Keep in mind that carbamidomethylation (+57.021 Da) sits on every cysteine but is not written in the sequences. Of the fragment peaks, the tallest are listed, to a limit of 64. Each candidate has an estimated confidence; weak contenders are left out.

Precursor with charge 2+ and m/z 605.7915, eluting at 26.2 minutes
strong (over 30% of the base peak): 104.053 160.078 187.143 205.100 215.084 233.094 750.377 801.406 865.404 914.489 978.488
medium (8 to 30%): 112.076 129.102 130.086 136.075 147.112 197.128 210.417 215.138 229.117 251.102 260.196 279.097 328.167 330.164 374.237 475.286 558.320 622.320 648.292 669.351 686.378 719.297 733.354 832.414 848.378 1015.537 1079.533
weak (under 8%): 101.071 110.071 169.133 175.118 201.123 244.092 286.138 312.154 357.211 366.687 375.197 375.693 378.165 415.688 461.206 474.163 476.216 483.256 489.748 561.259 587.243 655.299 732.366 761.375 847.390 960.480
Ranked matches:
1. MTLDQM(ox)TNIK (99%)
PTMs: oxidation on M6 | Precursor error: -4.0 ppm | Explained intensity: 78% | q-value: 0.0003 | Measured neutral mass: 1209.568 Da
What each peak is: 865.404 is y7; 205.100 is a2; 104.053 is immonium M; 233.094 is b2; 215.084 is b2-H2O; 978.488 is y8; 801.406 is y7-CH4SO; 914.489 is y8-CH4SO; 187.143 is int(TL-CO); 750.377 is y6; 147.112 is y1; 1015.537 is y9-CH4SO; 475.286 is y4; 1079.533 is y9; 622.320 is y5; 686.378 is y6-CH4SO; 328.167 is b3-H2O; 215.138 is int(TL); 130.086 is y1-NH3; 374.237 is y3; 129.102 is y1-H2O; 558.320 is y5-CH4SO; 733.354 is y6-NH3; 260.196 is y2; 848.378 is y7-NH3; 197.128 is int(TL-H2O); 229.117 is int(LD); 330.164 is int(TLD); 489.748 is y8++; 201.123 is int(LD-CO); 732.366 is y6-H2O; 101.071 is immonium Q; 244.092 is int(DQ); 366.687 is y6-H2O++; 960.480 is y8-H2O; 312.154 is int(TLD-H2O); 476.216 is int(M(ox)TNI); 461.206 is b4; 375.693 is y6++; 357.211 is y3-NH3; 847.390 is y7-H2O

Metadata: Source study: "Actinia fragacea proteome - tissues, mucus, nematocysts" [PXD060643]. Sample origin: Actinia fragacea. Cleaved with trypsin. Instrument = Q Exactive HF; fragmentation = HCD.